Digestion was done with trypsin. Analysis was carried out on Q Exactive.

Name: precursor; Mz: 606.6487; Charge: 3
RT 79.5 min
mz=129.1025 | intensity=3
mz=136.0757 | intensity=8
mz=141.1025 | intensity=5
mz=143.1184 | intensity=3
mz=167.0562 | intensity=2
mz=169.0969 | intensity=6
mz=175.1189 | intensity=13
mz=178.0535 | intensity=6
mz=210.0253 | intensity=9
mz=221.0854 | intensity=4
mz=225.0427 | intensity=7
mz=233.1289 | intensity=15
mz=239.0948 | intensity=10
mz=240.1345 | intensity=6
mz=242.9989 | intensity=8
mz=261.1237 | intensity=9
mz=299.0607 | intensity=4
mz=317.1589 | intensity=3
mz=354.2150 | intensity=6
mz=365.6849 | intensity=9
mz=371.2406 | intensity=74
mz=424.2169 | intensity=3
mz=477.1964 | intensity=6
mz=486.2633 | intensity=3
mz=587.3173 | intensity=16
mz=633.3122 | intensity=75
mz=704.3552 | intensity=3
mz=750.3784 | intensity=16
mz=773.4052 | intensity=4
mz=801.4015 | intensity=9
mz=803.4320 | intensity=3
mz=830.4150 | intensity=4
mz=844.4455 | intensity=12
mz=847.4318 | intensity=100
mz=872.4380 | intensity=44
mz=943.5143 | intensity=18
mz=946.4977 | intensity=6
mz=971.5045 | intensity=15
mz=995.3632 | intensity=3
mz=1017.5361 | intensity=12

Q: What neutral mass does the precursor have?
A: It is 1816.924 Da, since (m/z − 1.00728) × 3 gives that value.

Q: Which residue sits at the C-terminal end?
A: Arginine, i.e. R.

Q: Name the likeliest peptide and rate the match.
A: GRAYANPAAVPYTDPVR (prob. 0.99)

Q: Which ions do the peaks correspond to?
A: imm. Y = 136.0757 | internal-PA-28 = 141.1025 | internal-PA = 169.0969 | y1 = 175.1189 | internal-PY-28 = 233.1289 | internal-PAA = 240.1345 | internal-PY = 261.1237 | b6^2 = 317.1589 | y3-17 = 354.2150 | b7^2 = 365.6849 | y3 = 371.2406 | y7^2 = 424.2169 | internal-PYTD = 477.1964 | y4 = 486.2633 | y5 = 587.3173 | b6 = 633.3122 | y6 = 750.3784 | a8 = 773.4052 | b8 = 801.4015 | a9 = 844.4455 | y7 = 847.4318 | b9 = 872.4380 | a10 = 943.5143 | y8 = 946.4977 | b10 = 971.5045 | y9 = 1017.5361